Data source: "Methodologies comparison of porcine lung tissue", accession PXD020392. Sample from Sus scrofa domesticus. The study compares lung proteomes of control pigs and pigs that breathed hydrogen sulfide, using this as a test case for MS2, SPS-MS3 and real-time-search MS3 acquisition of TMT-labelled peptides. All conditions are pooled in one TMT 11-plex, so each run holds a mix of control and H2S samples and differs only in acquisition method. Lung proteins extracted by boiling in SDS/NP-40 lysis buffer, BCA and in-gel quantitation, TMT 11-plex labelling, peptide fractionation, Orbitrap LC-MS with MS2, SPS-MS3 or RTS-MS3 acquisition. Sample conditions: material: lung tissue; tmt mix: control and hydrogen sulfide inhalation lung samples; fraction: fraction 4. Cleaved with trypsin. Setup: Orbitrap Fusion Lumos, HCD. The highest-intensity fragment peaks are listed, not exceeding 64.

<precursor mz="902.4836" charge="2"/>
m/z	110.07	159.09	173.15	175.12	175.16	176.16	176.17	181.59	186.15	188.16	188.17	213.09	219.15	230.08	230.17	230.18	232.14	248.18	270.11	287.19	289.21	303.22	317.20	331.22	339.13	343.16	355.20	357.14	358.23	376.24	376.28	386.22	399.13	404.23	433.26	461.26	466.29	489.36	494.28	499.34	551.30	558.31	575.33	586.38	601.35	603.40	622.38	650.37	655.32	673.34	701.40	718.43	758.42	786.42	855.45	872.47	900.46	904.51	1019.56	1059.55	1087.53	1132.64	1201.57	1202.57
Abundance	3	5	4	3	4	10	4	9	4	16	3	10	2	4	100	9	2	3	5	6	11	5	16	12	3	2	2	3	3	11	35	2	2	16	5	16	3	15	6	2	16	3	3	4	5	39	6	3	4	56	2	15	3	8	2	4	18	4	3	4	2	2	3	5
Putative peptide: (tmt)-SSGPDLNWN(deam)NLK(tmt), 99%
Elemental formula: C74[13C]8H128N18[15N]2O25 | Calculated monoisotopic mass: 1802.9569 Da | Precursor mass error: -2.3 ppm | Share of listed intensity explained: 71% | Bonds covered: 11 of 11 | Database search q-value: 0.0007 | Residues whose order the peaks leave open: none
Fragment assignments: 159.09 imm. W, 213.09 internal-PD, 230.08 internal-N(deam)N, 230.17 intact tag, 270.11 internal-GPD, 289.21 a1, 317.20 b1, 343.16 internal-DLN, 357.14 internal-SGPD, 376.24 a2, 376.28 y1, 386.22 b2-H2O, 404.23 b2, 433.26 a3, 461.26 b3, 489.36 y2, 558.31 b4, 586.38 y3-NH3, 603.40 y3, 655.32 b5-H2O, 673.34 b5, 701.40 y4-NH3, 718.43 y4, 758.42 a6, 786.42 b6, 872.47 a7, 900.46 b7, 904.51 y5, 1201.57 b9